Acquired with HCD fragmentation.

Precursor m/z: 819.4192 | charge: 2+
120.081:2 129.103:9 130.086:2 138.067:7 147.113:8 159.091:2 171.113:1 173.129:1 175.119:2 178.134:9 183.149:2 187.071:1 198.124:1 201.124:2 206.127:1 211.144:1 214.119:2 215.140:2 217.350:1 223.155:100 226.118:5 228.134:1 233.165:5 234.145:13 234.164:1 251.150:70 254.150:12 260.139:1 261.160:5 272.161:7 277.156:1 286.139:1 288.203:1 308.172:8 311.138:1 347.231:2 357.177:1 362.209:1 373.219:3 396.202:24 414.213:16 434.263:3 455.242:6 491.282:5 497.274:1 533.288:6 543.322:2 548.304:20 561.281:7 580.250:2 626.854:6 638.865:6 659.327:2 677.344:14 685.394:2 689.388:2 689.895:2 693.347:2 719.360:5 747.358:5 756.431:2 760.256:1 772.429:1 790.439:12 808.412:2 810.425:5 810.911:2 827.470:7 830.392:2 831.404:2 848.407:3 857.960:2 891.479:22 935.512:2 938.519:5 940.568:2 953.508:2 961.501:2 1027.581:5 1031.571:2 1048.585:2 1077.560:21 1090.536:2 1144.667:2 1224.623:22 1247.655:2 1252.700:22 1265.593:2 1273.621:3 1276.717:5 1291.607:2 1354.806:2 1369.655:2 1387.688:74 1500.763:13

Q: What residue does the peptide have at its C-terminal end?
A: Lysine, written K.

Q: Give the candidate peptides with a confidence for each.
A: HIYFWTLEGGSLSK [almost certain, 99%]

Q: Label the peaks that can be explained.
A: 147.113 -> y1; 234.145 -> y2; 347.231 -> y3; 434.263 -> y4; 491.282 -> y5; 548.304 -> y6; 677.344 -> y7; 790.439 -> y8; 891.479 -> y9; 1077.560 -> y10; 1224.623 -> y11; 1387.688 -> y12; 1500.763 -> y13; 251.150 -> b2; 414.213 -> b3; 561.281 -> b4; 747.358 -> b5; 848.407 -> b6; 961.501 -> b7; 1090.536 -> b8; 1291.607 -> b11; 129.103 -> y1-H2O; 130.086 -> y1-NH3; 772.429 -> y8-H2O; 396.202 -> b3-H2O; 830.392 -> b6-H2O; 223.155 -> a2; 533.288 -> a4; 810.911 -> p-NH3 2+; 173.129 -> int SL-CO; 187.071 -> int EG; 201.124 -> int SL; 215.140 -> int TL; 277.156 -> int IY; 311.138 -> int YF; 357.177 -> int LEGG; 120.081 -> immonium F; 159.091 -> immonium W
Likely co-fragmented peptide: ASLLPQSLAAAAAVPTR (2+), giving 175.119 -> y1; 272.161 -> b3; 373.219 -> y3; 543.322 -> y5; 756.431 -> y8; 827.470 -> y9; 1252.700 -> y13